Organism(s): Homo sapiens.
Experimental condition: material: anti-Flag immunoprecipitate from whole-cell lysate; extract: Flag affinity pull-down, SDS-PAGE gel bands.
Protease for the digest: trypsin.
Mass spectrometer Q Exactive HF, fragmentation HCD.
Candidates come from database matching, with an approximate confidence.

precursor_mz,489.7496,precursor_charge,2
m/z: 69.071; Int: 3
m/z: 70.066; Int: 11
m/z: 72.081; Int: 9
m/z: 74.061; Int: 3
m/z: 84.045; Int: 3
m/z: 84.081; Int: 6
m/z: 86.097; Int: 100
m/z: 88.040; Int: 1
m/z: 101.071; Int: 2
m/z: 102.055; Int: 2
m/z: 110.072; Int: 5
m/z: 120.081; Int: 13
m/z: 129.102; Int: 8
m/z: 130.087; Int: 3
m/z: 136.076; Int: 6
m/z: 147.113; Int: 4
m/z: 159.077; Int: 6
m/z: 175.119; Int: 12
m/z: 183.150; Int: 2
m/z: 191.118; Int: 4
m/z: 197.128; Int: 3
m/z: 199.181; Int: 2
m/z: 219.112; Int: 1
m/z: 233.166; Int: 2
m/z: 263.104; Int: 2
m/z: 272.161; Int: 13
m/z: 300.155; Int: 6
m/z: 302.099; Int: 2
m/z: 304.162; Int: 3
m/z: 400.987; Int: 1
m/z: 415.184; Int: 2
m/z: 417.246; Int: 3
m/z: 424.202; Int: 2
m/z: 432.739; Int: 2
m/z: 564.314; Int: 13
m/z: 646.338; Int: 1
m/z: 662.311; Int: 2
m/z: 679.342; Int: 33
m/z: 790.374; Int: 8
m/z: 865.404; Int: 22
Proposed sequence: IE(+57.02)DFLER
How sure: uncertain
Lower-ranked matches: (+57.02)-IEDFLER, outside chance
Protein: Small ribosomal subunit protein uS4 (RPS9, P46781)
Position in protein: 102-108
Neutral mass: 977.485 Da
Interpreted peaks (best match): 86.097: imm L/I, 679.342: y(5), 865.404: y(6), 564.314: y(4), 120.081: imm F, 272.161: a(2), 175.119: y(1), 300.155: b(2), 84.045: imm E-18, 417.246: y(3), 304.162: y(2), 424.202: y(6)-18(2+), 302.099: internal E(+57.02)D, 102.055: imm E, 662.311: y(5)-17, 415.184: b(3), 263.104: internal DF, 88.040: imm D